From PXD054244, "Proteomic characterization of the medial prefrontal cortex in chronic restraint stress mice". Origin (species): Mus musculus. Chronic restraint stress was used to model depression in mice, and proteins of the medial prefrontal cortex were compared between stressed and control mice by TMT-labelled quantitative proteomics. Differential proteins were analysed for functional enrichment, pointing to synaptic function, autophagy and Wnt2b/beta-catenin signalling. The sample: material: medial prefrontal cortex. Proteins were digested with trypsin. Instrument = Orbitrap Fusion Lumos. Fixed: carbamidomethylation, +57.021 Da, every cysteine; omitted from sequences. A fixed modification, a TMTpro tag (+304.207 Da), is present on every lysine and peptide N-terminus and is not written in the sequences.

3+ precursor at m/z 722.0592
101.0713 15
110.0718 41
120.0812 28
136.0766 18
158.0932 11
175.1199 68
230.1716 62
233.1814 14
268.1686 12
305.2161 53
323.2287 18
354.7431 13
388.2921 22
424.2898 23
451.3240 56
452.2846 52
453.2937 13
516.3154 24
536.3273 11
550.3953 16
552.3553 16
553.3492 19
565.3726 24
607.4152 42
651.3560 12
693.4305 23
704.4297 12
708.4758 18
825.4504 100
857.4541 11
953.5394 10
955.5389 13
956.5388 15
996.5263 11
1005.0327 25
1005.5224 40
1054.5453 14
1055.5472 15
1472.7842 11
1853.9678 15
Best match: FIQFDQEEDTKR [secure, 99%]
Elemental formula: C84[13C]14H152N20[15N]4O30 | Matched intensity: 39% | Backbone bonds with an ion: 7 of 11 | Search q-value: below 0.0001 | From protein: Ufm1-specific protease 2 (Ufsp2, Q99K23) | Residues: 79-90 | Taxon: Mus musculus | Neutral mass: 2163.156 Da | Order not shown by the fragments: F4-D5, Q6-D9
Interpreted peaks: Imm-Q 101.0713, Imm-F 120.0812, y1-NH3 158.0932, y1 175.1199, intact tag 305.2161, y3 2+ 354.7431, a1 424.2898, b1 452.2846, b2 565.3726, y2 607.4152, b3 693.4305, y3 708.4758, b5 955.5389, b5 M+1 956.5388